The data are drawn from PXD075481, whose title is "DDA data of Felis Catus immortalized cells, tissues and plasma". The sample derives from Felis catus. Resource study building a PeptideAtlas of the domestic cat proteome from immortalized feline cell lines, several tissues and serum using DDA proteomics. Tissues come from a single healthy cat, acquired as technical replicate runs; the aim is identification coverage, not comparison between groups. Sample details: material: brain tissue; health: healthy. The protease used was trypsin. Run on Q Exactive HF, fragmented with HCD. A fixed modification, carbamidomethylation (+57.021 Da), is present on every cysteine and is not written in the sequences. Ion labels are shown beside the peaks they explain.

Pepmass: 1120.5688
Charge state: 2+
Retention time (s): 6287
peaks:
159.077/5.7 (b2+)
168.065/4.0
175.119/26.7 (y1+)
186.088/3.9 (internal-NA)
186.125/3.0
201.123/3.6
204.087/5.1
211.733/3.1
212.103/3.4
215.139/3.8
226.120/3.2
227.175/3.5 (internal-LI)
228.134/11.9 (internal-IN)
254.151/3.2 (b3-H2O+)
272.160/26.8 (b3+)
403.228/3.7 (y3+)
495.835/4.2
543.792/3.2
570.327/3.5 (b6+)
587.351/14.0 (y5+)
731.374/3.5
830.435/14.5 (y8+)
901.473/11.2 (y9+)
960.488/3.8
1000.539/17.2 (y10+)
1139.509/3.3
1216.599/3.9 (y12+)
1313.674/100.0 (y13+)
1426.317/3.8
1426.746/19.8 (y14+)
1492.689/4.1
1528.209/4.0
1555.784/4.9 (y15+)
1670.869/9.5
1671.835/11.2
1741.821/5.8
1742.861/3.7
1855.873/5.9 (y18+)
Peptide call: SALINADELPTDVAGGEALLDR
Confidence in the match: near certain, 99%
PTMs: none | Chemical formula: C95H158N26O36 | Calculated mass: 2239.1332 Da | Error: -4.5 ppm | Intensity explained: 76% | Backbone bonds with an ion: 14 of 21 | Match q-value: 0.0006 | Source protein: Spectrin alpha, erythrocytic 1 (SPTA1, A0ABI7X200) | Organism: Felis catus | Neutral mass: 2239.123 Da